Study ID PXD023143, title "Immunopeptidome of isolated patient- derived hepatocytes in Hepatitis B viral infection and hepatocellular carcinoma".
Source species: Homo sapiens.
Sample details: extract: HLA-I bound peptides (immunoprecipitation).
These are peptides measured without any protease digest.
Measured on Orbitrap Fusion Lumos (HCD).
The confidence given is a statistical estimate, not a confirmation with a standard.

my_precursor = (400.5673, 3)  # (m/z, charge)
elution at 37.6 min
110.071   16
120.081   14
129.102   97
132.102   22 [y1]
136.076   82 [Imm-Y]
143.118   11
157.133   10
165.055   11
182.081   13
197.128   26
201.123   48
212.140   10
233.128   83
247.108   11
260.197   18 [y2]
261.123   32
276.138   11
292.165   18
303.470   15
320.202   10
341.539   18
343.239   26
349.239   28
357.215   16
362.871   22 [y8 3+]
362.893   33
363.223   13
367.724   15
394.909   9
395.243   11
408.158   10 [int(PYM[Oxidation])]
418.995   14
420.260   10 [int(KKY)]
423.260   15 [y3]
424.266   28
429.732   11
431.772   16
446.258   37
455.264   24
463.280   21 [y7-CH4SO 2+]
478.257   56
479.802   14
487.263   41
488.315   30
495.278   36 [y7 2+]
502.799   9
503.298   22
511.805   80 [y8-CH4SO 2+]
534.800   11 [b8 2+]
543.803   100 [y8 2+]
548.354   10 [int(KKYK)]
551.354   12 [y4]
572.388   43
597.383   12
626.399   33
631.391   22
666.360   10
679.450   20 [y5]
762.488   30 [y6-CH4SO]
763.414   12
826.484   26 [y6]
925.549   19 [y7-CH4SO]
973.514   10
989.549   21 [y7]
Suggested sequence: IPYM[Oxidation]KKYKI
Certainty: very strong, 99%
Modified residues: oxidation on M4
Theoretical neutral mass: 1198.6784 Da
Precursor mass error: +1.4 ppm
Bond coverage: 8 of 8
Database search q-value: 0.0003
Protein: Methylsterol monooxygenase 1 (MSMO1, Q15800)
Protein positions: 75-83
Species: Homo sapiens
Neutral mass: 1198.680 Da
Order taken from the database: none